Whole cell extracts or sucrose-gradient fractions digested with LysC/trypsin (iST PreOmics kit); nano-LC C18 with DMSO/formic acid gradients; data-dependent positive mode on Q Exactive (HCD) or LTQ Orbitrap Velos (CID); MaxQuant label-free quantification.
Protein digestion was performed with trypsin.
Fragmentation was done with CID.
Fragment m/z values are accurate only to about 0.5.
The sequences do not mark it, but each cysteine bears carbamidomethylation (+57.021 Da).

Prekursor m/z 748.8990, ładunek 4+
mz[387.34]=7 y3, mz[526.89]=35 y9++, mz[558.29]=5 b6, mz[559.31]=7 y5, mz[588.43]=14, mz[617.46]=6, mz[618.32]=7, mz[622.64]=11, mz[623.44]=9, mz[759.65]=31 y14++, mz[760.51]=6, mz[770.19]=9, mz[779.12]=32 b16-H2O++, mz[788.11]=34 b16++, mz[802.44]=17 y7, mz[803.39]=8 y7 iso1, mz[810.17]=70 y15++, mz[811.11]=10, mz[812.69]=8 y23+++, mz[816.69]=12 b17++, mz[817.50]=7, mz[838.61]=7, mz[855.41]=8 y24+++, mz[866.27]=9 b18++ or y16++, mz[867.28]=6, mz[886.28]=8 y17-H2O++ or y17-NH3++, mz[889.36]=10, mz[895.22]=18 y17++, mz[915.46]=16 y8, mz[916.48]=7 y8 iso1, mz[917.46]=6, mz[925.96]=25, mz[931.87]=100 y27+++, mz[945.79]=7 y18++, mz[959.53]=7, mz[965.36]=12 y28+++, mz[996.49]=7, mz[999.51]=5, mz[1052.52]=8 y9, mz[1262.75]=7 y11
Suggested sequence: VTGATKPATM(ox)ETGLTVGVPLHINEGDVLR
Confidence: 99%
Error: -1.0 ppm; Intensity explained: 75%; Backbone bonds with an ion: 16 of 28; Taxon: Bdellovibrio bacteriovorus; Residues whose order the peaks leave open: G3-T5, P7-E11, G13-L14, P19-L20, N23-E24, G25-D26, V27-R29